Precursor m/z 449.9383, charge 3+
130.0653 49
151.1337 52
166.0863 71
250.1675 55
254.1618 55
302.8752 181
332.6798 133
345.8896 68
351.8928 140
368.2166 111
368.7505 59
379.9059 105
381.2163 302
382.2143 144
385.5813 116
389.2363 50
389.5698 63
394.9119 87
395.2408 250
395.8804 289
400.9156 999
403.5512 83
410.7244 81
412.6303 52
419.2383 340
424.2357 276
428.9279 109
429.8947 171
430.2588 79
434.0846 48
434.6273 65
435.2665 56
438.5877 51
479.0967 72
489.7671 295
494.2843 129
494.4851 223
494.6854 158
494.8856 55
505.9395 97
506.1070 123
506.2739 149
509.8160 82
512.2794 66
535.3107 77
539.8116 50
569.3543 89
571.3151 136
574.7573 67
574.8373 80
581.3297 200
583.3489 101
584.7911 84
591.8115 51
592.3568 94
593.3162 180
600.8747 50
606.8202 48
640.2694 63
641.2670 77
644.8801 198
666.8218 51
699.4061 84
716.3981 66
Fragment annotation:
y1	166.0863
b8-NH3²⁺	509.8160
y8²⁺	539.8116
b9-NH3²⁺	583.3489
Match: RLPRVRKEFF
Confidence: about even

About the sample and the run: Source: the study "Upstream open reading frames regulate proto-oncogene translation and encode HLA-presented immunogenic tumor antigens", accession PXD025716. The specimen is from Homo sapiens. Data were acquired on peptides that had not been treated with a protease. Peptides were fragmented with CID.